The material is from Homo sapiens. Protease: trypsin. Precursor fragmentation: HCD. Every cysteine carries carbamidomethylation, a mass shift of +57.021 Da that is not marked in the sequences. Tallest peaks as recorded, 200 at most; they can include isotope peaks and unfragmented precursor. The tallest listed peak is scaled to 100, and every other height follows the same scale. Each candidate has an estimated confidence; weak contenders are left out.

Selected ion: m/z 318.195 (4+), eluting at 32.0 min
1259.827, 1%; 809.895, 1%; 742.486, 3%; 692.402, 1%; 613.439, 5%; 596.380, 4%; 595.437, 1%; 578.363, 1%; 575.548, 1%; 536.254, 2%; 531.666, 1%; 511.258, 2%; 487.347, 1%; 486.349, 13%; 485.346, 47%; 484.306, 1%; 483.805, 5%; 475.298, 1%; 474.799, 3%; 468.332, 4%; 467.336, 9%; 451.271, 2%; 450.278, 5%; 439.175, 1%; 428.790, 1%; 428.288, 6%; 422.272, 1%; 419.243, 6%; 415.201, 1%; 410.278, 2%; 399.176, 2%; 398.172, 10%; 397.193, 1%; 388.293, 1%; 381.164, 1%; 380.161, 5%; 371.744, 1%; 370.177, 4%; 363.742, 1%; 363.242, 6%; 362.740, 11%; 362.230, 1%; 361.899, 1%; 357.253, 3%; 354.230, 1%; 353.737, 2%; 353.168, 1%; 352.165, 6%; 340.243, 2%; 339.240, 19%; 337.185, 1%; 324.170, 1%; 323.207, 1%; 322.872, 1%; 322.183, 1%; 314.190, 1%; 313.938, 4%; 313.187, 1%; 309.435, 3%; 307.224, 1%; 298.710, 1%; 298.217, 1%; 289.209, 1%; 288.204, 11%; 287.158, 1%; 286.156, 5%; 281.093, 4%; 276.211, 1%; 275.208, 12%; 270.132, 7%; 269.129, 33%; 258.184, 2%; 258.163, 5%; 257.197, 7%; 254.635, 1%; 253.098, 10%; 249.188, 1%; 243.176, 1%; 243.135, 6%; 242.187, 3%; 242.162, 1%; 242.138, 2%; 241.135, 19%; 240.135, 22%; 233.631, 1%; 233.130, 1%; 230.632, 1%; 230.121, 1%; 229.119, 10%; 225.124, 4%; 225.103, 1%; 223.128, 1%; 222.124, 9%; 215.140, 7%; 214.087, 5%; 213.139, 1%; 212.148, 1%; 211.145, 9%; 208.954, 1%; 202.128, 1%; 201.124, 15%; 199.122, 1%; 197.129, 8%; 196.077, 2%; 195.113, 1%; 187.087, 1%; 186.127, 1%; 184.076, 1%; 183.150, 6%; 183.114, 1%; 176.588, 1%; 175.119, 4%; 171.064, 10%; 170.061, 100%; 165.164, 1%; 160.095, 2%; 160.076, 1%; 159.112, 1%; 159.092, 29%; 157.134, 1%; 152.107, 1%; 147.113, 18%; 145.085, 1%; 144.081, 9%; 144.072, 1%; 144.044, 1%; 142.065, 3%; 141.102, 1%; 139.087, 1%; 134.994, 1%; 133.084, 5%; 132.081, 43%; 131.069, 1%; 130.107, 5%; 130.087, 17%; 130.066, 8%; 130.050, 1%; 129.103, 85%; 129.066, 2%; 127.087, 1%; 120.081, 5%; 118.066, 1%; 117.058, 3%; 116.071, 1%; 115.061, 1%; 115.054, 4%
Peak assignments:
y1-H2O: 129.103
y1-NH3: 130.087
y1: 147.113
imm W: 159.092
imm W M+1: 160.095
y4++: 243.176
y2-H2O: 257.197
a2: 258.163
y2-NH3: 258.184
y2: 275.208
y2 M+1: 276.211
b2: 286.156
b2 M+1: 287.158
y5-NH3++: 298.710
y5++: 307.224
prec-NH3++++: 313.938
prec-NH3++++ M+1: 314.190
int KPL: 339.240
int KPL M+1: 340.243
y9+++: 361.899
y9+++ M+1: 362.230
y6-H2O++: 362.740
y6-H2O++ M+1: 363.242
y6-H2O++ M+2: 363.742
y6++: 371.744
y3: 388.293
b3-H2O: 397.193
b3: 415.201
y7++: 428.288
y7++ M+1: 428.790
y4-H2O: 467.336
y8-H2O++: 483.805
y8-H2O++ M+1: 484.306
y4: 485.346
y4 M+1: 486.349
y5: 613.439
y6: 742.486
Candidate: WVELEKPLKK, probability 0.99
Matched intensity: 39%
Protein: Tyrosine-protein phosphatase non-receptor type 14 (PTPN14, Q15678)
Location: 75-84
Protein's organism: Homo sapiens
Neutral mass: 1268.751 Da
Order not shown by the fragments: none